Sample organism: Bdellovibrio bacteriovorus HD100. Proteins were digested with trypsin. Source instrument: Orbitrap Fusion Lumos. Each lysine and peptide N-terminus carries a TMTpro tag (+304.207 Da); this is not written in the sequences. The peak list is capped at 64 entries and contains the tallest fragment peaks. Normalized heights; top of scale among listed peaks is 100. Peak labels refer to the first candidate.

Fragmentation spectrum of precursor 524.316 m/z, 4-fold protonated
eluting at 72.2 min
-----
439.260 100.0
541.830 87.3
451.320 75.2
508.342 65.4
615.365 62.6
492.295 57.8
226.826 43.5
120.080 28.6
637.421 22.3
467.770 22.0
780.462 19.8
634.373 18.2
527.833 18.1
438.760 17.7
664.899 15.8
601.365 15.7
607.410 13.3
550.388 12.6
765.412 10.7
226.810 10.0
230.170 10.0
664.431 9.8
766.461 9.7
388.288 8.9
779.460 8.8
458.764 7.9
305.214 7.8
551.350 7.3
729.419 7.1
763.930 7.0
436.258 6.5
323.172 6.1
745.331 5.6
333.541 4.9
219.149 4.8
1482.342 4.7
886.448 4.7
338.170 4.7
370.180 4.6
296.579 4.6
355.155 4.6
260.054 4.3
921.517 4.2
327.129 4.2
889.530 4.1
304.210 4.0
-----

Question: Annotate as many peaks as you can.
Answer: 451.32 -> y1+; 550.39 -> y2+; 637.42 -> y3+; 766.46 -> y4+; 436.26 -> b1+; 492.30 -> b3++; 541.83 -> b4++; 615.37 -> b5++; 664.90 -> b6++; 729.42 -> b7++; 763.93 -> b8-H2O++; 120.08 -> Imm-F; 305.21 -> intact tag

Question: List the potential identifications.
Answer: MDKVFVESVK
Reliability: 99%

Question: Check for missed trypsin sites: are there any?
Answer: 1 altogether: after K3.

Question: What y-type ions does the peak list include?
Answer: y1, y2, y3 and y4.

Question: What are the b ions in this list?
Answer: b1, b3, b4, b5, b6 and b7.